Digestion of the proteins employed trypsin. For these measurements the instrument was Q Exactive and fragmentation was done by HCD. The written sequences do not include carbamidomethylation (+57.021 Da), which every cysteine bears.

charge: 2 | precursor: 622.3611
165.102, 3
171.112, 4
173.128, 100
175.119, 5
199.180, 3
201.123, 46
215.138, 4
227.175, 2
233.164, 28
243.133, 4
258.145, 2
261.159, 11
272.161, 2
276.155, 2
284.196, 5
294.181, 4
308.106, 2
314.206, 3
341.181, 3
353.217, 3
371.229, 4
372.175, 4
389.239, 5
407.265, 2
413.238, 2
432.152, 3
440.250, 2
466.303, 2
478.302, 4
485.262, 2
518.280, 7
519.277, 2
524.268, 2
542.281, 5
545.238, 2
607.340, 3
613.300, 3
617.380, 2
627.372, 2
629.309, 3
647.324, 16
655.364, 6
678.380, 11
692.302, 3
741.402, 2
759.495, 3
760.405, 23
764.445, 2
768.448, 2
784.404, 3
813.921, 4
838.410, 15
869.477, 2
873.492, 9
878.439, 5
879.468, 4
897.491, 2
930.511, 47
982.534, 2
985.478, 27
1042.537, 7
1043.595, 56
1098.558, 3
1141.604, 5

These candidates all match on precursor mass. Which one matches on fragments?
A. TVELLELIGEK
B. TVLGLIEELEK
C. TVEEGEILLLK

TVLGLIEELEK, candidate B. The b and y ion matches total 3 for A, 11 for B and 2 for C.

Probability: 99%
Ion assignments:
a2	173.128
y9	1043.595
y8	930.511
b2	201.123
y6	760.405
y5	647.324
y7	873.492
y4	518.280
y3	389.239
int. LGL	284.196
int. IE	243.133
b4	371.229
int. LG	171.112
int. IEE	372.175
int. IE-CO	215.138
int. LI-CO	199.180
y5-H2O	629.309
b3	314.206
b4-H2O	353.217
y2-H2O	258.145
y2	276.155
int. LIEE	485.262
int. GLIE	413.238
b5-H2O	466.303
int. LI	227.175